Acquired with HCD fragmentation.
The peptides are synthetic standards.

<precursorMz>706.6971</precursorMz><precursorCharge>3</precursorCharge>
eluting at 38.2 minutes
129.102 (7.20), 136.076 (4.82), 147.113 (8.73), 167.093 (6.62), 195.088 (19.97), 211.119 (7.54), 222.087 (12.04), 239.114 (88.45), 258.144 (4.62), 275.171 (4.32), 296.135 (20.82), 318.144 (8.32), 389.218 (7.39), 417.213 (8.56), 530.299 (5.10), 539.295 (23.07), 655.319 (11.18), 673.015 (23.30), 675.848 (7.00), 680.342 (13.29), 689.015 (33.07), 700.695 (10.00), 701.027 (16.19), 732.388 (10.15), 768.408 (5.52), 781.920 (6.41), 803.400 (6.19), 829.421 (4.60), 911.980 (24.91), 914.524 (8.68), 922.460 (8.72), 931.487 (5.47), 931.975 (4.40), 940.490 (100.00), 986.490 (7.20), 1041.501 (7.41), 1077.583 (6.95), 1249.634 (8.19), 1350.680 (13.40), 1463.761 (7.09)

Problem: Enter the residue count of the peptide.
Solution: Number of residues: 18.

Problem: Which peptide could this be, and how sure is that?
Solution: THGPYVITGDYPRSLWQK - 99%

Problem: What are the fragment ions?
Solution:
129.102: y(1)-H2O
136.076: imm(Y)
147.113: y(1)
167.093: int. HG-CO
195.088: int. HG
211.119: a(2)
239.114: b(2)
258.144: y(2)-NH3
275.171: y(2)
296.135: b(3)
318.144: int. GPY
417.213: int. GPYV
539.295: y(8)++
655.319: b(6)
673.015: y(17)+++
675.848: y(11)++
700.695: prec-H2O+++
701.027: prec-NH3+++
732.388: y(12)++
768.408: b(7)
781.920: y(13)++
829.421: b(15)++
911.980: y(15)++
914.524: y(7)
922.460: b(16)++
931.487: y(16)-H2O++
931.975: y(16)-NH3++
940.490: y(16)++
986.490: b(17)++
1041.501: b(10)
1077.583: y(8)
1249.634: y(10)
1350.680: y(11)
1463.761: y(12)